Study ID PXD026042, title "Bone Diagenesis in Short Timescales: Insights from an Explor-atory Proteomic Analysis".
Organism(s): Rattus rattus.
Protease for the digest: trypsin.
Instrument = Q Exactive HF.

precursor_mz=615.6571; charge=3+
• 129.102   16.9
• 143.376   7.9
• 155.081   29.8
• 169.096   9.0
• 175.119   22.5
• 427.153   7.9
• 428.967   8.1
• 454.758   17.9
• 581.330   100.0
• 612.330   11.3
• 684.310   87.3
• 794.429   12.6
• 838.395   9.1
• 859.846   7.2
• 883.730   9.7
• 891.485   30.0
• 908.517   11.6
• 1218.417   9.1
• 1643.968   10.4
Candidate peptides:
1. (pyro)-QFRGPDPGVPAYRFVR [90%]
Monoisotopic mass: 1843.9482 Da; Error: +0.7 ppm; Intensity explained: 77%; Bonds covered: 3 of 15; Protein match: Thrombospondin-2 (Thbs2, D4A2G6); Observed mass: 1843.949 Da
Assignments:
- 581.330: y10++
- 684.310: b6
- 891.485: y7-NH3
- 155.081: internal GP
- 175.119: y1
- 454.758: y7++
- 794.429: y6-NH3
- 908.517: y7
- 169.096: internal PA